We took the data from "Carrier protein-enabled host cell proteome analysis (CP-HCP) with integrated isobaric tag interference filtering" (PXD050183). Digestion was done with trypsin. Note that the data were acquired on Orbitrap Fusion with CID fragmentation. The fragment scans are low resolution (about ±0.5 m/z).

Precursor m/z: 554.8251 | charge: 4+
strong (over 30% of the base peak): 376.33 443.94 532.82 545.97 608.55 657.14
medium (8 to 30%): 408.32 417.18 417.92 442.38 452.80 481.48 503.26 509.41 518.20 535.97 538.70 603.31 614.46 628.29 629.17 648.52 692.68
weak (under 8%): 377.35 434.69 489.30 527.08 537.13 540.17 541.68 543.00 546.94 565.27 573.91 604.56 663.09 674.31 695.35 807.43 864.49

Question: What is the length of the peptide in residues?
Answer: 18 residues in total.

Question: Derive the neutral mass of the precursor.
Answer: 2215.271 Da; that is (m/z − 1.00728) times 4.

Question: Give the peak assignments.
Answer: 376.33 is y1 | 377.35 is y1 isotope | 452.80 is b7 2+ | 489.30 is y2 | 535.97 is y8 2+ | 573.91 is b10 2+ | 603.31 is y3 | 628.29 is y10 2+ | 657.14 is y11 2+ | 674.31 is y4 | 692.68 is y12 2+ | 807.43 is b15 2+ | 864.49 is b16 2+

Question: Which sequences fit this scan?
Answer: [+229.1629]-TITSNSAGGQPVSLANLK[+229.1629] 0.99

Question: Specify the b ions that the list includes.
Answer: b7, b10, b15 and b16.

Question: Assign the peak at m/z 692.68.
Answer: The ion at m/z 692.68 is y12 2+, corresponding to the last 12 residues (AGGQPVSLANLK), charge 2+.

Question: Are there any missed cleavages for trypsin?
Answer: There are none.